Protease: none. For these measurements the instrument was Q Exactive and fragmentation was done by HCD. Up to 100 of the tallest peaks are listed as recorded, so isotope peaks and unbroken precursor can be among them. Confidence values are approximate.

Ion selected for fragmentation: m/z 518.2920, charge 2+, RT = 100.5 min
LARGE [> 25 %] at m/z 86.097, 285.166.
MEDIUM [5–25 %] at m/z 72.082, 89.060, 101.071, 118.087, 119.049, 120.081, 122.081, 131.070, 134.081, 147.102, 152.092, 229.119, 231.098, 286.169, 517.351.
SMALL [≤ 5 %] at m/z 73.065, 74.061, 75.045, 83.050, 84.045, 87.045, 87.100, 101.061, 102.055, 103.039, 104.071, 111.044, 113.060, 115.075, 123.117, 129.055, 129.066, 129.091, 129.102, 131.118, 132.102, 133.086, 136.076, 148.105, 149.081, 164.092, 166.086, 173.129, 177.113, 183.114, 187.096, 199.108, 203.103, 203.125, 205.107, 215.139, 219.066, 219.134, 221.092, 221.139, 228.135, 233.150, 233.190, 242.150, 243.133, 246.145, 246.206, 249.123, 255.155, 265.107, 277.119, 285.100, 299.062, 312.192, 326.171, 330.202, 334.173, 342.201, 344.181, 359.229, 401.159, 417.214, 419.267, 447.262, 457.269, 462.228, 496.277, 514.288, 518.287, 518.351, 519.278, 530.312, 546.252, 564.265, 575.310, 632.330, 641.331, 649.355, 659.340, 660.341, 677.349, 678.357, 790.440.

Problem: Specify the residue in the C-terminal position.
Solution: V, valine.

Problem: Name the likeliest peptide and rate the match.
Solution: TELLGYLQV
How sure: 99%
Lower-ranked matches: none

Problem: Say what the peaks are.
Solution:
imm. L/I	86.097
b2	231.098
imm. V	72.082
imm. Q	101.071
y1	118.087
y2-NH3	229.119
b6	677.349
y2-H2O	228.135
b3	344.181
imm. E-H2O	84.045
imm. Y	136.076
y2	246.145
a2	203.103
b6-H2O	659.340
precursor++	518.287
internal-LGY	334.173
a6	649.355
b5	514.288
b6 isotope	678.357
b5-H2O	496.277
internal-LLGY	447.262
y3	359.229
a1	74.061
imm. L/I isotope	87.100
b6-H2O isotope	660.341
y3-NH3	342.201
imm. E	102.055
b7	790.440
b4	457.269
b3-H2O	326.171

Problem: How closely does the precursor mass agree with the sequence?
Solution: The m/z calculates to 518.2897, so the error is +4.5 ppm.

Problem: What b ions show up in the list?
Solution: b2, b3, b4, b5, b6 and b7.

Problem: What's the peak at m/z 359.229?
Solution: The ion at m/z 359.229 is y3, corresponding to the last 3 residues (LQV), charge 1+.